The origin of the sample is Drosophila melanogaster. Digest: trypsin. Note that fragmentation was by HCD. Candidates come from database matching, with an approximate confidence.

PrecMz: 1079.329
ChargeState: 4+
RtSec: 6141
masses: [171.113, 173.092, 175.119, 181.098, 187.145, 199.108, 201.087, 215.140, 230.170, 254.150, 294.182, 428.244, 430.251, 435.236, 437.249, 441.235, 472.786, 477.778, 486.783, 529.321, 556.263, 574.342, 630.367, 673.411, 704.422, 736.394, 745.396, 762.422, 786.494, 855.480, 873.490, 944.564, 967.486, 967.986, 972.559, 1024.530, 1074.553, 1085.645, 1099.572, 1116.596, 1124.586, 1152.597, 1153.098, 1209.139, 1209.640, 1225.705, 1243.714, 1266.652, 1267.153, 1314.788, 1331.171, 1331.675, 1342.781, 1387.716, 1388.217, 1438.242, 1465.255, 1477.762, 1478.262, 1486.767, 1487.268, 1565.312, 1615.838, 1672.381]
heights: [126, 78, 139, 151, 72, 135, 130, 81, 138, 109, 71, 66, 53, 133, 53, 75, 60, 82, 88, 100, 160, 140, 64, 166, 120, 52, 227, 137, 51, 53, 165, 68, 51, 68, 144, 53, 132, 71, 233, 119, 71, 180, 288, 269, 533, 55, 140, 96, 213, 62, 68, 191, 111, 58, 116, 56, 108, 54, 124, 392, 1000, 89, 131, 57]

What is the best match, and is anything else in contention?
EAVTDK[+229.1629]VLTGVPTLEDLGVTLTTMEQQVPWELRPYR
Match probability: 0.99
Other contenders: none close

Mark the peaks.
175.119 -> y1 | 435.236 -> y3 | 704.422 -> y5 | 1116.596 -> y8 | 736.394 -> y11++ | 967.486 -> y15++ | 1074.553 -> y17++ | 1152.597 -> y19++ | 1209.139 -> y20++ | 1266.652 -> y21++ | 1331.171 -> y22++ | 1387.716 -> y23++ | 1438.242 -> y24++ | 1486.767 -> y25++ | 1024.530 -> y26+++ | 201.087 -> b2 | 873.490 -> b6 | 437.249 -> b6++ | 972.559 -> b7 | 486.783 -> b7++ | 1085.645 -> b8 | 1243.714 -> b10 | 1342.781 -> b11 | 1099.572 -> y8-NH3 | 1478.262 -> y25-NH3++ | 855.480 -> b6-H2O | 428.244 -> b6-H2O++ | 477.778 -> b7-H2O++ | 1225.705 -> b10-H2O | 173.092 -> a2 | 944.564 -> a7 | 1314.788 -> a11 | 171.113 -> internal AV | 181.098 -> internal PT-H2O | 187.145 -> internal LT-CO | 199.108 -> internal PT | 215.140 -> internal LT | 254.150 -> internal GVP | 441.235 -> internal PTLE | 556.263 -> internal PTLED | 574.342 -> internal TDK[+229.1629] | 673.411 -> internal VTDK[+229.1629] | 230.170 -> tag ion | 967.986 -> y15++ isotope | 1153.098 -> y19++ isotope | 1209.640 -> y20++ isotope | 1267.153 -> y21++ isotope | 1331.675 -> y22++ isotope | 1388.217 -> y23++ isotope | 1487.268 -> y25++ isotope

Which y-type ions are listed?
y1, y3, y5, y8, y11, y15, y17, y19, y20, y21, y22, y23, y24, y25 and y26.

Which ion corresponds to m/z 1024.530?
m/z 1024.530: y26+++, the last 26 residues (VPTLEDLGVTLTTMEQQVPWELRPYR), charge 3+.

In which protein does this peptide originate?
NADH dehydrogenase [ubiquinone] 1 alpha subcomplex subunit 9, mitochondrial (CG6020-RA, A0A024E3A5), residues 350 to 385; number of other genes with the same peptide: 2.